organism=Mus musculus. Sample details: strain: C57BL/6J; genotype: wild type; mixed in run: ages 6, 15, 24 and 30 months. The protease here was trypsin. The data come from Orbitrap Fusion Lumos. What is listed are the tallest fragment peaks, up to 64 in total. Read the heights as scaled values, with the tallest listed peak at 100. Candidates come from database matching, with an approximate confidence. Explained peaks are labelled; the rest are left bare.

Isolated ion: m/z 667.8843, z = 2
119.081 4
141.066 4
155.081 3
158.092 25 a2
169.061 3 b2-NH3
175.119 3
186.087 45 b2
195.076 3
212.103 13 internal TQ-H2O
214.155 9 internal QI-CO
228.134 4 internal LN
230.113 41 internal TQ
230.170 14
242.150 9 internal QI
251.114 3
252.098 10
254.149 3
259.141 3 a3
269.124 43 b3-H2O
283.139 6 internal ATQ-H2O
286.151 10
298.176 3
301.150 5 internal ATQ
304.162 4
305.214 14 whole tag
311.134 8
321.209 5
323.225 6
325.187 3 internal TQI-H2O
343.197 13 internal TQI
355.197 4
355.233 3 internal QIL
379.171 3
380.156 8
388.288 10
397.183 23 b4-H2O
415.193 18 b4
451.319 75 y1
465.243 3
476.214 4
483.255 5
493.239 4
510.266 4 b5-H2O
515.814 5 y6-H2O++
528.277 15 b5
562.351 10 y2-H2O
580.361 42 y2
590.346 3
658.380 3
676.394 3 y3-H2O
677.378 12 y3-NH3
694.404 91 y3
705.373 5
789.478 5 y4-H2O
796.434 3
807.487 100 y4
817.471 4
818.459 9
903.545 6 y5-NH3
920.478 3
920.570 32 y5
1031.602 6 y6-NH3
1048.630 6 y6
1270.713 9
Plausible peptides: {"NATQILNEK(+304.21)": "firm"}
Chemical formula: C51[13C]7H100N14[15N]2O19
Precursor error: +1.1 ppm
Explained intensity: 81%
Residues whose order the peaks leave open: N1-A2